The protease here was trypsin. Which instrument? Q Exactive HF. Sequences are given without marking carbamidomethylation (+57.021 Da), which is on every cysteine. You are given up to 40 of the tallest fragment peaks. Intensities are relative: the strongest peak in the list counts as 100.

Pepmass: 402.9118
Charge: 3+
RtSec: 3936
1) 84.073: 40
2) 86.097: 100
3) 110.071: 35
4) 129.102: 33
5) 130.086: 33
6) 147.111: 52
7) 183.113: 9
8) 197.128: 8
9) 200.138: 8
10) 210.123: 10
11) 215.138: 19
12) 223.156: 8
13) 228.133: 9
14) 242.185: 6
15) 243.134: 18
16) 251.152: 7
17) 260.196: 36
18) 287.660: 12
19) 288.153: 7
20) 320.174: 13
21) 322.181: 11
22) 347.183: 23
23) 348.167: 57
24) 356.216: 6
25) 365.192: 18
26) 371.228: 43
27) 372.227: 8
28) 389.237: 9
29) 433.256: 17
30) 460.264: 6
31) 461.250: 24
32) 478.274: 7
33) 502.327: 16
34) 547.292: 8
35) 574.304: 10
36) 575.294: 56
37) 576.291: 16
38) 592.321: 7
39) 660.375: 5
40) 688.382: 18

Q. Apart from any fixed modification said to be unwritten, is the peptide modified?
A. Negative.

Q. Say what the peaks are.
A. 147.111 [y1 +K] | 260.196 [y2 +I] | 389.237 [y3 +E] | 502.327 [y4 +I] | 228.133 [b2 +QV] | 365.192 [b3 +H] | 478.274 [b4 +I] | 592.321 [b5 +N] | 129.102 [y1-H2O] | 130.086 [y1-NH3] | 242.185 [y2-H2O] | 371.228 [y3-H2O] | 210.123 [b2-H2O] | 347.183 [b3-H2O] | 348.167 [b3-NH3] | 460.264 [b4-H2O] | 461.250 [b4-NH3] | 574.304 [b5-H2O] | 575.294 [b5-NH3] | 287.660 [b5-H2O++] | 288.153 [b5-NH3++] | 688.382 [b6-NH3] | 200.138 [a2] | 215.138 [internal-IE-CO] | 223.156 [internal-HI-CO] | 243.134 [internal-IE] | 251.152 [internal-HI] | 356.216 [internal-IIE] | 86.097 [Imm-L/I] | 110.071 [Imm-H]

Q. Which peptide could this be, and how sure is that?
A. QVHINIIEIK - firm